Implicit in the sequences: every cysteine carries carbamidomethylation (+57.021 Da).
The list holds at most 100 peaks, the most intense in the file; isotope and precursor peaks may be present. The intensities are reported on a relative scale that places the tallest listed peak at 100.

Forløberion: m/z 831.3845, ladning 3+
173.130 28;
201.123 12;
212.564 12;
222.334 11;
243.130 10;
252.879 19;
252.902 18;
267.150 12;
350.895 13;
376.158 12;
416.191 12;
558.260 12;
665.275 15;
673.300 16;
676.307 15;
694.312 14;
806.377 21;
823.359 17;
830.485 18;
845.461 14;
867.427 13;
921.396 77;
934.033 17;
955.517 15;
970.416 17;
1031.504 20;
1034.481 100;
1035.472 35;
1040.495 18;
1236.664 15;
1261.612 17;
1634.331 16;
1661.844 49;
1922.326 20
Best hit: EQHDALEFFNNLLDNLDEGMK
Match confidence: 90%
Modifications: none | Theoretical neutral mass: 2491.1326 Da | Error: -0.4 ppm | Matched intensity: 43% | Backbone bonds with an ion: 8 of 20 | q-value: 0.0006 | Protein: ubiquitinyl hydrolase 1 (NEMVEDRAFT_v1g172156, A7SMM5) | Residues: 1691-1711 | Taxon: Nematostella vectensis | Order taken from the database: E1-L6, F9-N10, N15-K21
Peak annotations:
- b11 2+, 673.300
- b6-H2O, 676.307
- b6, 694.312
- y7, 806.377
- b7, 823.359
- y8, 921.396
- b8, 970.416
- y9, 1034.481
- y18-H2O 2+, 1040.495
- y11, 1261.612

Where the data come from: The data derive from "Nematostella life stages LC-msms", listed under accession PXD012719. Species sampled: Nematostella vectensis. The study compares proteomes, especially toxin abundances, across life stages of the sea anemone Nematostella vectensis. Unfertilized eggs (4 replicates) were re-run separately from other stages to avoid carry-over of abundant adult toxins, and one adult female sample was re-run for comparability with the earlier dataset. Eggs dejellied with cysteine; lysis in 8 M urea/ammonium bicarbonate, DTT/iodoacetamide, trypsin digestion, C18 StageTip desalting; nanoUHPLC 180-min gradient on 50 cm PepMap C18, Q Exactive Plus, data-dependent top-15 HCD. The proteins were cleaved with trypsin. Where isotope peaks gave a fragment's charge, it was converted to its singly charged m/z.